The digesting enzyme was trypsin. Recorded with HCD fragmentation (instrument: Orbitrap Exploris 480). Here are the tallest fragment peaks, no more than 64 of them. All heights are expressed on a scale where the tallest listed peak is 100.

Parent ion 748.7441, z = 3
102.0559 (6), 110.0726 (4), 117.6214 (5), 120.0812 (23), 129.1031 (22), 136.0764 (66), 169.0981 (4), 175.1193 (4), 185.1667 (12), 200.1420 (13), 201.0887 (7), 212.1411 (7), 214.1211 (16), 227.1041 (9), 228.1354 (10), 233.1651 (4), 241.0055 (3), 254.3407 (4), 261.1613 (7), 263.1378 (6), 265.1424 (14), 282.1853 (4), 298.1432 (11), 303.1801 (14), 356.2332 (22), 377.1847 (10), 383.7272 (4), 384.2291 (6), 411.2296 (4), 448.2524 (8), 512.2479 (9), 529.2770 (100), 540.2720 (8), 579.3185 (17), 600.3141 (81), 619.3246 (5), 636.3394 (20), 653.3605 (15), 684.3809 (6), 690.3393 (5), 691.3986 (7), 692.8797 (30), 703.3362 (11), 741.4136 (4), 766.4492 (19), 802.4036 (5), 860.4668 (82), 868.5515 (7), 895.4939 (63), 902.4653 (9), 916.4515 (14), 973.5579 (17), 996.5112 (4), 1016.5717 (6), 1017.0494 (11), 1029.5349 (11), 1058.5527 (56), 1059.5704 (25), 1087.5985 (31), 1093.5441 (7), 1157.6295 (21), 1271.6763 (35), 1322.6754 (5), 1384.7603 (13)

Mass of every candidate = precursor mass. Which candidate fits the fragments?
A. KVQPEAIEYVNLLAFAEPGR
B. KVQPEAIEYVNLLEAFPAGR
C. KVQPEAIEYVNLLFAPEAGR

C. Matched b and y ions: 19 for A, 18 for B and 21 for C.

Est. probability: 99%
Labelled peaks: imm. E 102.0559 | imm. F 120.0812 | imm. Y 136.0764 | internal AP 169.0981 | y1 175.1193 | internal VQ-CO 200.1420 | internal EA 201.0887 | internal VN 214.1211 | internal PE 227.1041 | internal VQ 228.1354 | internal LF-CO 233.1651 | internal LF 261.1613 | y5^2+ 265.1424 | internal PEA 298.1432 | y3 303.1801 | b3 356.2332 | internal YVN 377.1847 | b7^2+ 383.7272 | internal PEAI 411.2296 | b8^2+ 448.2524 | y5-NH3 512.2479 | y5 529.2770 | internal PEAIE 540.2720 | b10^2+ 579.3185 | y6 600.3141 | b11^2+ 636.3394 | b6 653.3605 | b12-NH3^2+ 684.3809 | b12^2+ 692.8797 | internal PEAIEY 703.3362 | b7 766.4492 | y8 860.4668 | b8 895.4939 | y9 973.5579 | b9 1058.5527 | y10 1087.5985 | b10 1157.6295 | b11 1271.6763 | b12 1384.7603